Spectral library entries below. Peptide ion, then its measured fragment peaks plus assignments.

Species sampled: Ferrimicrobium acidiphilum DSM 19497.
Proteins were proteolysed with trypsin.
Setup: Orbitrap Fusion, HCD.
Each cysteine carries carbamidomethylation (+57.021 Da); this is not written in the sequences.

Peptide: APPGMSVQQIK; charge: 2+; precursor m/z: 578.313
Ion at 112.050, int. 2
Ion at 113.694, int. 2
Ion at 132.835, int. 2
Ion at 141.102, int. 31 a(2)
Ion at 147.113, int. 3 y(1)
Ion at 169.097, int. 21 b(2)
Ion at 173.381, int. 3
Ion at 176.357, int. 3
Ion at 251.102, int. 16
Ion at 255.990, int. 3
Ion at 288.155, int. 8
Ion at 353.180, int. 4
Ion at 374.339, int. 3
Ion at 430.552, int. 3
Ion at 472.235, int. 5
Ion at 494.270, int. 15 y(9)²⁺
Ion at 507.257, int. 3
Ion at 516.315, int. 5 y(4)
Ion at 542.796, int. 59 y(10)²⁺
Ion at 620.346, int. 4
Ion at 640.324, int. 6
Ion at 685.367, int. 4
Ion at 702.419, int. 4 y(6)
Ion at 728.349, int. 3
Ion at 749.383, int. 7
Ion at 833.459, int. 5 y(7)
Ion at 841.431, int. 5
Ion at 842.417, int. 5
Ion at 855.425, int. 4
Ion at 860.429, int. 3
Ion at 877.455, int. 5
Ion at 890.477, int. 15 y(8)
Ion at 970.509, int. 4 y(9)-NH3
Ion at 987.529, int. 100 y(9)
Estimated confidence: secure

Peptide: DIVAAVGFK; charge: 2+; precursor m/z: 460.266
Ion at 93.457, int. 3
Ion at 99.455, int. 2
Ion at 109.907, int. 3
Ion at 114.490, int. 3
Ion at 115.086, int. 8 AA-CO internal
Ion at 120.081, int. 14 immonium F
Ion at 120.768, int. 4
Ion at 124.918, int. 4
Ion at 130.679, int. 3
Ion at 143.081, int. 4 AA internal
Ion at 143.118, int. 4
Ion at 151.606, int. 5
Ion at 159.092, int. 5
Ion at 171.337, int. 4
Ion at 173.379, int. 3
Ion at 173.395, int. 100
Ion at 175.118, int. 6
Ion at 201.123, int. 64 a(2)
Ion at 208.779, int. 4
Ion at 229.119, int. 19 b(2)
Ion at 323.858, int. 5
Ion at 351.202, int. 14 y(3)
Ion at 451.085, int. 5
Ion at 521.307, int. 10 y(5)
Ion at 568.883, int. 5
Ion at 592.345, int. 28 y(6)
Ion at 625.292, int. 6
Ion at 630.383, int. 9
Ion at 691.416, int. 38 y(7)
Ion at 704.356, int. 7
Ion at 804.797, int. 5
Estimated confidence: secure

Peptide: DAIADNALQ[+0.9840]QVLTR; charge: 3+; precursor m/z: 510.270
Ion at 129.066, int. 2
Ion at 157.133, int. 3 AI-CO internal
Ion at 159.076, int. 24 a(2)
Ion at 175.118, int. 12 y(1)
Ion at 185.128, int. 3 AI internal
Ion at 187.071, int. 19 b(2)
Ion at 232.781, int. 3
Ion at 240.097, int. 5
Ion at 241.824, int. 3
Ion at 243.135, int. 3 LQ[+0.9840] internal
Ion at 254.150, int. 4
Ion at 255.135, int. 3
Ion at 258.107, int. 4 Q[+0.9840]Q internal
Ion at 276.167, int. 22 y(2)
Ion at 299.171, int. 3 NAL internal
Ion at 299.688, int. 5 y(5)-H2O²⁺
Ion at 300.155, int. 14 b(3)
Ion at 301.114, int. 17 ADN internal
Ion at 308.688, int. 4 y(5)²⁺
Ion at 332.117, int. 3
Ion at 339.169, int. 3
Ion at 371.193, int. 4 b(4)
Ion at 372.151, int. 15 ADNA internal
Ion at 389.251, int. 53 y(3)
Ion at 409.246, int. 4
Ion at 414.196, int. 5 IADN internal
Ion at 440.214, int. 7
Ion at 462.232, int. 11
Ion at 468.212, int. 8 b(5)-H2O
Ion at 485.236, int. 13
Ion at 486.224, int. 4 b(5)
Ion at 488.320, int. 39 y(4)
Ion at 582.253, int. 4 b(6)-H2O
Ion at 583.242, int. 5 b(6)-NH3
Ion at 599.345, int. 9 y(5)-NH3
Ion at 600.257, int. 10 b(6)
Ion at 609.302, int. 11
Ion at 610.303, int. 13
Ion at 616.379, int. 66 y(5)
Ion at 636.258, int. 3
Ion at 647.710, int. 3
Ion at 650.362, int. 5
Ion at 654.274, int. 16 b(7)-NH3
Ion at 663.379, int. 3
Ion at 671.300, int. 40 b(7)
Ion at 710.383, int. 5
Ion at 727.411, int. 14 y(6)-H2O
Ion at 728.401, int. 11 y(6)-NH3
Ion at 745.421, int. 100 y(6)
Ion at 843.025, int. 4
Ion at 858.507, int. 36 y(7)
Ion at 894.940, int. 3
Ion at 929.542, int. 9 y(8)
Ion at 1158.608, int. 5 y(10)
Estimated confidence: secure

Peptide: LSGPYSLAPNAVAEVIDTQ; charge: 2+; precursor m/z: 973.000
Ion at 173.393, int. 99
Ion at 201.087, int. 23 AE internal
Ion at 217.081, int. 9 DT internal
Ion at 229.118, int. 14 EV internal
Ion at 230.114, int. 18 y(2)-H2O
Ion at 233.128, int. 10
Ion at 248.124, int. 100 y(2)
Ion at 283.140, int. 22 APN internal
Ion at 300.156, int. 27 VAE internal
Ion at 318.146, int. 12 GPY internal
Ion at 328.187, int. 9 VID internal
Ion at 330.169, int. 8 IDT internal
Ion at 345.141, int. 45 y(3)-H2O
Ion at 363.152, int. 33 y(3)
Ion at 377.183, int. 12
Ion at 382.209, int. 24 PNAV internal
Ion at 387.166, int. 9
Ion at 399.226, int. 10 VAEV internal
Ion at 405.177, int. 14 SGPY internal
Ion at 413.242, int. 10 AEVI internal
Ion at 425.250, int. 7
Ion at 453.246, int. 33 PNAVA internal
Ion at 456.190, int. 14
Ion at 458.226, int. 27 y(4)-H2O
Ion at 474.193, int. 8
Ion at 476.234, int. 29 y(4)
Ion at 490.266, int. 16 a(5)
Ion at 518.261, int. 15 b(5)
Ion at 524.286, int. 7
Ion at 528.265, int. 13
Ion at 536.280, int. 36
Ion at 541.283, int. 8
Ion at 542.256, int. 8
Ion at 554.297, int. 14
Ion at 557.292, int. 12 y(5)-H2O
Ion at 560.279, int. 8
Ion at 565.275, int. 7
Ion at 566.333, int. 10
Ion at 569.272, int. 20
Ion at 571.286, int. 10
Ion at 575.306, int. 12 y(5)
Ion at 577.300, int. 8 a(6)
Ion at 582.290, int. 66 PNAVAE internal
Ion at 585.814, int. 38
Ion at 587.285, int. 32 b(6)-H2O
Ion at 589.296, int. 15
Ion at 605.295, int. 18 b(6)
Ion at 613.309, int. 7
Ion at 621.333, int. 38
Ion at 629.312, int. 10
Ion at 630.320, int. 11
Ion at 653.341, int. 42
Ion at 655.348, int. 9
Ion at 658.322, int. 42
Ion at 664.336, int. 13
Ion at 676.331, int. 42
Ion at 681.359, int. 79
Ion at 685.851, int. 12
Ion at 686.356, int. 15
Ion at 700.367, int. 32 b(7)-H2O
Ion at 718.380, int. 27 b(7)
Ion at 743.416, int. 12
Ion at 744.395, int. 16
Ion at 752.396, int. 27
Ion at 757.378, int. 14 y(7)-H2O
Ion at 761.421, int. 15 a(8)
Ion at 771.408, int. 47 b(8)-H2O
Ion at 775.390, int. 13 y(7)
Ion at 776.418, int. 7
Ion at 789.416, int. 78 b(8)
Ion at 794.441, int. 44
Ion at 853.437, int. 7
Ion at 865.480, int. 22
Ion at 909.469, int. 50
Ion at 978.537, int. 7
Ion at 980.512, int. 14
Ion at 1000.491, int. 12
Ion at 1001.513, int. 10
Ion at 1010.516, int. 22
Ion at 1053.532, int. 8 b(11)-H2O
Ion at 1054.546, int. 11
Ion at 1071.552, int. 57 b(11)
Ion at 1138.573, int. 30 y(11)-H2O
Ion at 1152.615, int. 15 b(12)-H2O
Ion at 1153.600, int. 17 b(12)-NH3
Ion at 1156.586, int. 64 y(11)
Ion at 1170.617, int. 52 b(12)
Ion at 1209.604, int. 9 y(12)-H2O
Ion at 1210.620, int. 11
Ion at 1227.635, int. 8 y(12)
Ion at 1228.627, int. 9
Ion at 1241.657, int. 21 b(13)
Ion at 1352.703, int. 9 b(14)-H2O
Ion at 1353.686, int. 8 b(14)-NH3
Ion at 1370.700, int. 48 b(14)
Ion at 1451.767, int. 8 b(15)-H2O
Ion at 1452.766, int. 11 b(15)-H2O iso1
Ion at 1453.734, int. 9
Ion at 1469.760, int. 37 b(15)
Ion at 1582.867, int. 7 b(16)
Estimated confidence: secure